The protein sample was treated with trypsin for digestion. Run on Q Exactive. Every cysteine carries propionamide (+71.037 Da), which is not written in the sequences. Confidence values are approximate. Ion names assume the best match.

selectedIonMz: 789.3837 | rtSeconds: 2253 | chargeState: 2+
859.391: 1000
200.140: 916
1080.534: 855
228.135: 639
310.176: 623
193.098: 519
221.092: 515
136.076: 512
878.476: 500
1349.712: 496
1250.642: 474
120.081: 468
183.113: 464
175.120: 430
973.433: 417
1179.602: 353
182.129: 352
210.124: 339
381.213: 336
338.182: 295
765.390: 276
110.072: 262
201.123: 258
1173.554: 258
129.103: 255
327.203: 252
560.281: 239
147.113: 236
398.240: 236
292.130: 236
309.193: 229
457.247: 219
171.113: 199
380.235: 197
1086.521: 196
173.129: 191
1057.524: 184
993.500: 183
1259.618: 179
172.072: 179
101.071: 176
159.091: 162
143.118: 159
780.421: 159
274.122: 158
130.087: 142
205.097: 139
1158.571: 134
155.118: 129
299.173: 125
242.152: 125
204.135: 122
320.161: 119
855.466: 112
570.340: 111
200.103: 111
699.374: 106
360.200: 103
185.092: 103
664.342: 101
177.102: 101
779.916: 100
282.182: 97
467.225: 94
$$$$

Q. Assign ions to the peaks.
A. 101.07 Q immonium; 120.08 F immonium; 175.12 y1; 177.10 a2; 205.10 b2; 274.12 b3-H2O; 292.13 b3; 360.20 y3; 560.28 y5; 859.39 y8; 973.43 y9; 1086.52 y10; 1173.55 y11

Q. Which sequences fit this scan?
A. GFSLSLNPSDAEQGR
Chance of being right: 99%

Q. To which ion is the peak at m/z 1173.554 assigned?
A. Assignment for m/z 1173.554: y11, i.e. the last 11 residues (SLNPSDAEQGR), charge 1+.

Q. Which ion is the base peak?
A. Identity of m/z 859.391: y8 - the last 8 residues (PSDAEQGR), charge 1+.

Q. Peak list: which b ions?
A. b2 and b3.